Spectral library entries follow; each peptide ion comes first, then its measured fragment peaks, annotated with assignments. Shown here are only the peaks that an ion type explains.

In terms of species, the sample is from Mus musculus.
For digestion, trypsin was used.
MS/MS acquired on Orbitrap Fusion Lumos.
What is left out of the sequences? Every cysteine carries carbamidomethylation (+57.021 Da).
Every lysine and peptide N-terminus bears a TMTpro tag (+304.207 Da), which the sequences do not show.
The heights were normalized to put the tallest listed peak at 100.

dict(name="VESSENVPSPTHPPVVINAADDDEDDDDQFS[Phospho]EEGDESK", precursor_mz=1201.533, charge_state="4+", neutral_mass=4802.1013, peakList=[(110.071,12,"imm(H)"),(120.080,16,"imm(F)"),(157.097,3,"int PS-CO"),(167.081,4,"int PS-H2O"),(169.133,4,"int VP-CO"),(185.092,4,"int PS"),(187.071,4,"int AD"),(195.112,4,"int PP"),(197.128,7,"int VP"),(199.071,12,"int ES-H2O"),(203.066,4,"int DD-CO"),(217.082,4,"int ES"),(226.082,4,"int EN-H2O"),(227.066,9,"int DE-H2O"),(231.060,11,"int DD"),(235.118,5,"int HP"),(244.092,4,"int EN"),(245.076,7,"int DE"),(294.181,21,"int PPV"),(296.196,7,"int PVV"),(302.098,4,"int ADD"),(305.214,23,"whole tag"),(346.087,8,"int DDD"),(360.103,7,"int DDE"),(376.287,13,"a1"),(393.249,28,"int PPVV"),(404.282,32,"b1"),(451.319,40,"y1"),(506.333,17,"int PPVVI"),(520.251,8,"int PSPTH"),(533.325,29,"b2"),(538.351,46,"y2"),(602.344,6,"b3-H2O"),(617.303,4,"int PSPTHP"),(620.356,12,"b3"),(620.379,5,"int PPVVIN"),(649.383,13,"y3-H2O"),(667.394,31,"y3"),(689.377,13,"b4-H2O"),(707.389,18,"b4"),(782.420,12,"y4"),(808.437,7,"a5"),(818.417,6,"b5-H2O"),(821.435,3,"y5-H2O"),(836.430,34,"b5"),(839.441,50,"y5"),(922.476,10,"b15-H2O^2+"),(932.466,5,"b6-H2O"),(933.452,3,"b6-NH3"),(950.472,100,"b6"),(968.483,13,"y6"),(1021.547,16,"a7"),(1049.541,62,"b7"),(1079.518,3,"y7-H2O"),(1166.543,11,"y8-H3PO4"),(1233.628,3,"b9"),(1313.614,12,"y9-H3PO4"),(1431.726,3,"b11"),(1861.955,6,"b15"),(1961.030,15,"b16")])
Confidence: high, 99%

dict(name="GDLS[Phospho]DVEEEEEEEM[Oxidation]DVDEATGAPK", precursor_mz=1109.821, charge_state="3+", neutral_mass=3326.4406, peakList=[(217.081,3,"int DE-CO"),(226.119,4,"int GAP"),(231.097,3,"int EE-CO"),(241.081,16,"int EE-H2O"),(245.076,7,"int DE"),(259.074,4,"int EM[Oxidation]-H2O"),(259.092,19,"int EE"),(263.069,8,"int M[Oxidation]D"),(277.085,3,"int EM[Oxidation]"),(305.214,12,"whole tag"),(316.113,2,"int DEA"),(362.138,4,"int M[Oxidation]DV"),(362.235,4,"b1"),(370.124,9,"int EEE-H2O"),(374.101,10,"int EM[Oxidation]D-H2O"),(388.135,4,"int EEE"),(392.111,4,"int EM[Oxidation]D"),(451.320,37,"y1"),(477.262,18,"b2"),(548.372,100,"y2"),(562.351,4,"a3"),(590.346,5,"b3"),(619.410,5,"y3"),(659.367,4,"b4-H3PO4"),(676.431,51,"y4"),(774.395,28,"b5-H3PO4"),(777.477,7,"y5"),(848.518,4,"y6"),(872.372,6,"b5"),(873.463,15,"b6-H3PO4"),(943.440,3,"a6"),(971.440,5,"b6"),(1002.505,24,"b7-H3PO4"),(1074.575,3,"y8-H2O"),(1100.483,6,"b7"),(1131.547,15,"b8-H3PO4"),(1229.526,3,"b8"),(1260.589,13,"b9-H3PO4"),(1358.573,3,"b9"),(1389.635,5,"b10-H3PO4"),(1518.670,4,"b11-H3PO4")])
Confidence: high, 99%

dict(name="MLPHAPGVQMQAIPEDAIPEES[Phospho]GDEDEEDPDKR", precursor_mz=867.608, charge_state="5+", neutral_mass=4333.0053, peakList=[(110.071,23,"imm(H)"),(175.119,49,"y1"),(226.118,13,"int APG"),(304.214,36,"y2^2+"),(305.214,61,"whole tag"),(342.129,90,"int PED"),(382.207,22,"int PGVQ"),(392.228,19,"b4^2+"),(413.166,48,"int PEDA"),(427.748,19,"b5^2+"),(436.254,21,"b1"),(549.338,57,"b2"),(596.813,9,"y7^2+"),(607.419,49,"y2"),(783.452,47,"b4"),(819.500,75,"y4"),(826.490,31,"a5"),(854.486,79,"b5"),(1008.561,36,"b7"),(1107.629,46,"b8"),(1235.686,100,"b9"),(1366.725,34,"b10"),(1494.786,97,"b11"),(1565.820,96,"b12"),(1806.786,26,"b30^2+"),(2032.884,33,"y15-H3PO4")])
Confidence: high, 99%

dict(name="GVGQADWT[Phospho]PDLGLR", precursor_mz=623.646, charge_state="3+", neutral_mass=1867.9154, peakList=[(158.092,3,"y1-NH3"),(159.091,39,"imm(W)"),(175.119,14,"y1"),(185.092,2,"int PD-CO"),(186.087,8,"int GQ"),(187.071,2,"int AD"),(213.087,6,"int PD"),(288.203,2,"y2"),(305.214,6,"whole tag"),(326.171,2,"int PDL"),(328.198,3,"y3-NH3"),(345.224,11,"y3"),(362.236,22,"b1"),(368.100,2,"int WT[Phospho]"),(383.192,2,"int PDLG"),(433.309,11,"a2"),(441.282,3,"y4-NH3"),(458.308,59,"y4"),(461.304,49,"b2"),(518.325,29,"b3"),(556.309,4,"y5-NH3"),(573.335,18,"y5"),(618.389,7,"a4"),(646.384,38,"b4"),(652.377,1,"y6-H2O"),(653.360,4,"y6-NH3"),(670.388,100,"y6"),(689.426,3,"a5"),(700.394,2,"b5-NH3"),(717.420,11,"b5"),(753.424,50,"y7-H3PO4"),(815.420,4,"b6-NH3"),(832.447,44,"b6"),(833.391,2,"y7-H2O"),(939.503,26,"y8-H3PO4"),(1054.529,11,"y9-H3PO4"),(1101.562,5,"b8-H3PO4"),(1125.565,7,"y10-H3PO4")])
Confidence: high, 99%

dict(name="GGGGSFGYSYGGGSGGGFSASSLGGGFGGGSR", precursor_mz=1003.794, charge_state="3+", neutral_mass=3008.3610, peakList=[(120.080,55,"imm(F)"),(136.075,74,"imm(Y)"),(158.092,9,"y1-NH3"),(159.076,6,"int SA"),(175.119,22,"y1"),(184.071,9,"int GGS-H2O"),(193.097,6,"int GY-CO"),(202.082,6,"int GGS"),(221.091,7,"int GY"),(259.103,7,"int GGGS"),(302.145,6,"y3-NH3"),(305.214,47,"whole tag"),(362.235,14,"b1"),(376.193,11,"y4"),(416.188,9,"y5-NH3"),(433.215,22,"y5"),(476.278,7,"b3"),(533.300,12,"b4"),(580.284,13,"y6"),(602.321,12,"b5-H2O"),(620.332,59,"b5"),(637.304,15,"y7"),(694.326,22,"y8"),(734.322,8,"y9-NH3"),(739.405,18,"a6"),(749.389,10,"b6-H2O"),(751.347,91,"y9"),(767.400,51,"b6"),(806.413,7,"b7-H2O"),(824.421,100,"b7"),(864.431,32,"y10"),(951.462,48,"y11"),(959.489,40,"a8"),(987.485,64,"b8"),(1038.495,70,"y12"),(1046.521,7,"a9"),(1056.505,43,"b9-H2O"),(1074.517,46,"b9"),(1109.530,45,"y13"),(1196.564,70,"y14"),(1209.586,9,"a10"),(1237.579,13,"b10"),(1294.603,11,"b11"),(1343.636,11,"y15"),(1400.652,18,"y16"),(1514.694,25,"y18"),(1772.792,13,"y22")])
Confidence: high, 99%